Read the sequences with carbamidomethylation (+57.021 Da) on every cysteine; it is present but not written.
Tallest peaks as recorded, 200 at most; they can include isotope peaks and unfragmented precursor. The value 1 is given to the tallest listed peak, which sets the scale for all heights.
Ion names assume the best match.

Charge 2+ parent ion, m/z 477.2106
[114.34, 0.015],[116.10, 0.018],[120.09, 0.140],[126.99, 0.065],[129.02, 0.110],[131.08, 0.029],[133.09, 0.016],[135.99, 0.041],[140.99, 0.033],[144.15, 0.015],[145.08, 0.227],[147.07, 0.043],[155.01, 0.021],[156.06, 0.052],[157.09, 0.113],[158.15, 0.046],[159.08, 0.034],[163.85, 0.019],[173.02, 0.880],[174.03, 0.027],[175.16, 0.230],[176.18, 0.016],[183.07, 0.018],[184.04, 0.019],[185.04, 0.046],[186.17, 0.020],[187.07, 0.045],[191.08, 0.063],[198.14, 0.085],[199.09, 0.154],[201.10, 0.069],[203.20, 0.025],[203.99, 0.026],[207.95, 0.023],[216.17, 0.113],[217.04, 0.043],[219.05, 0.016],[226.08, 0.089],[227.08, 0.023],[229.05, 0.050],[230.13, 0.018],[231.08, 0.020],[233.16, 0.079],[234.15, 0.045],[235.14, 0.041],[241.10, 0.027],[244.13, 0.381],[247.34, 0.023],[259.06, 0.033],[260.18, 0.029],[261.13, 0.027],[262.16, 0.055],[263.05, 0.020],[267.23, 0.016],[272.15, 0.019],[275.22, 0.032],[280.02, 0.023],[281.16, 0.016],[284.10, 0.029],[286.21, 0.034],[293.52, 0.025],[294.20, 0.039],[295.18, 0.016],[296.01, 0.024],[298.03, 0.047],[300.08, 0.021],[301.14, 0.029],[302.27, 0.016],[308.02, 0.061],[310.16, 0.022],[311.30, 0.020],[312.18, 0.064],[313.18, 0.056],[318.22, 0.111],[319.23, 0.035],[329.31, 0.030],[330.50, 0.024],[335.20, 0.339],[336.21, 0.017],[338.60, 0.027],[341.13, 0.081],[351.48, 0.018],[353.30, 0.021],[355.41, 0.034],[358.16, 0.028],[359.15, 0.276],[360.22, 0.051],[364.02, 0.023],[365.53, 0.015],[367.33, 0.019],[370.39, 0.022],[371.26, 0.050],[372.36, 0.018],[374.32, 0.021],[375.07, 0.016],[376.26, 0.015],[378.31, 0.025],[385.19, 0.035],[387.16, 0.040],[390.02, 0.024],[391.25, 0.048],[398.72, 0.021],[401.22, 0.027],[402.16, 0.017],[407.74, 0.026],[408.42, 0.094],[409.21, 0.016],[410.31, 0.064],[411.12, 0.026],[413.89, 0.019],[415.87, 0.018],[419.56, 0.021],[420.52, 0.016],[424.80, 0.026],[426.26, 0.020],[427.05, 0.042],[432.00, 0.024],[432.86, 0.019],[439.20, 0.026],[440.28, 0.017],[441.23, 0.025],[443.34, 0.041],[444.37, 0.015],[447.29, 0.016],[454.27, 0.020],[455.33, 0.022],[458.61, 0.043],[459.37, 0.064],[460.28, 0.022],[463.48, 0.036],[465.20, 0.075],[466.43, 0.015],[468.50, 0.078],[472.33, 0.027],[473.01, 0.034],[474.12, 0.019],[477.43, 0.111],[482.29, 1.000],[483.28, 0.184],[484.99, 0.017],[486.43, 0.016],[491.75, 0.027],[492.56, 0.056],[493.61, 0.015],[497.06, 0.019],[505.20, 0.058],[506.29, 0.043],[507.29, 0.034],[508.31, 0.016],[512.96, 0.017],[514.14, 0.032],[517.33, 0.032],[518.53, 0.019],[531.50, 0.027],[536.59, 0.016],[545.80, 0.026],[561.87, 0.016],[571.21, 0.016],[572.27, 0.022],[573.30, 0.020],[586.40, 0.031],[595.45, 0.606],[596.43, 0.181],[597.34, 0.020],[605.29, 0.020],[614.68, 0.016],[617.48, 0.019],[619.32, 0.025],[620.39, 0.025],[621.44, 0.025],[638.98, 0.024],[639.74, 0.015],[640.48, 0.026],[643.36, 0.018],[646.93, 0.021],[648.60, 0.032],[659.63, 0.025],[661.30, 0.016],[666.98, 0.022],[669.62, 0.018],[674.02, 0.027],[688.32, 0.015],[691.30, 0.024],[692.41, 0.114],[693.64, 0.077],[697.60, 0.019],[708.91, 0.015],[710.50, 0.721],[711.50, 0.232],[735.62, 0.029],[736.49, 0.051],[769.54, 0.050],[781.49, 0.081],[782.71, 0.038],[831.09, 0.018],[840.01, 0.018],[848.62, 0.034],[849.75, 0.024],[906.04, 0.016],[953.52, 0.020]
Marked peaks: 175.16 is y1 +R, 335.20 is y2 +C, 482.29 is y3 +F, 595.45 is y4 +L, 710.50 is y5 +D, 781.49 is y6 +A, 173.02 is b2 +DG, 244.13 is b3 +A, 359.15 is b4 +D, 472.33 is b5 +L, 619.32 is b6 +F, 157.09 is y1-18, 318.22 is y2-17, 692.41 is y5-18, 226.08 is b3-18, 341.13 is b4-18, 454.27 is b5-18, 145.08 is a2, 216.17 is a3, 120.09 is imm F, 360.22 is b4 isotope, 483.28 is y3 isotope, 596.43 is y4 isotope, 711.50 is y5 isotope
Call: DGADLFCR, probability 99%
Chemical formula: C39H60N12O14S | Calculated monoisotopic mass: 952.4073 Da | Precursor error: -0.6 ppm | Matched intensity: 53% | Bond coverage: 6 of 7 | Source protein: Chaperone protein DnaJ (dnaJ, A9W6R8) | Location: 269-276 | Precursor neutral mass: 952.407 Da | Order taken from the database: D1-G2

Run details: Source organism: Methylorubrum extorquens PA1. Experimental condition: strain: PA1; material: bacterial cells. The digestion used trypsin. The mass spectrometer used was Orbitrap Fusion, with HCD as the fragmentation method. MS2 resolution: low (0.5 m/z tolerance).